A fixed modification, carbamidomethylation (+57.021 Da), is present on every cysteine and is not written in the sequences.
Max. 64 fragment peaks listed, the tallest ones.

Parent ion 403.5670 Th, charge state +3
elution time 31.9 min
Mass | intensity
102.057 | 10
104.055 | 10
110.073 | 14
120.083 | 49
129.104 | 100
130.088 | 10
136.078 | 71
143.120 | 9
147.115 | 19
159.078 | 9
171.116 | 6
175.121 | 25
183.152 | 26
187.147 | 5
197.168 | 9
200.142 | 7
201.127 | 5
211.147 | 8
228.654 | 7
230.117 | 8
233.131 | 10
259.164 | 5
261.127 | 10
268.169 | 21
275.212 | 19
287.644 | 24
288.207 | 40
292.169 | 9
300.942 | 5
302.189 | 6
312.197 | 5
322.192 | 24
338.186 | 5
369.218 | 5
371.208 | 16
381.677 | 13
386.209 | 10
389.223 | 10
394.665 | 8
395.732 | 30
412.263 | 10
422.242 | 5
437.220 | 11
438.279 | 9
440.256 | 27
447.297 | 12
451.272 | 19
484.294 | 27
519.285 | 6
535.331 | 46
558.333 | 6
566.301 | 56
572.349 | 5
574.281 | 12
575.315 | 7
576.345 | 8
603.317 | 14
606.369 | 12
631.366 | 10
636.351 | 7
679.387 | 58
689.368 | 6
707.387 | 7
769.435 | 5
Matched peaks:
147.115 → y1 +K
275.212 → y2 +K
438.279 → y3 +Y
535.331 → y4 +P
268.169 → y4 2+
606.369 → y5 +A
769.435 → y6 +Y
211.147 → b2 +PI
312.197 → b3 +T
369.218 → b4 +G
440.256 → b5 +A
603.317 → b6 +Y
129.104 → y1-H2O
130.088 → y1-NH3
422.242 → b5-H2O
183.152 → a2
412.263 → a5
230.117 → internal TGA
389.223 → internal PYK
136.078 → imm(Y)
Peptide call: PITGAYAPYKK
Confidence: very strong
Mods: none | Calculated mass: 1207.6601 Da | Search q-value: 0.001 | Protein match: Lipoprotein (RAK27_10515, A0AAW9K2Y8) | Protein's organism: Carnobacterium maltaromaticum | Measured neutral mass: 1207.679 Da | Order not fixed by the main ion series: P1-I2

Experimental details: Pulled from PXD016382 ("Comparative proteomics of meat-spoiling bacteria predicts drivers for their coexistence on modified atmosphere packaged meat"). Experimental condition: material: bacterial cells; medium: meat simulation medium; time: exponential growth phase. Protein digestion was performed with trypsin. The peptide ions were fragmented by HCD; the mass spectrometer was Q Exactive HF-X.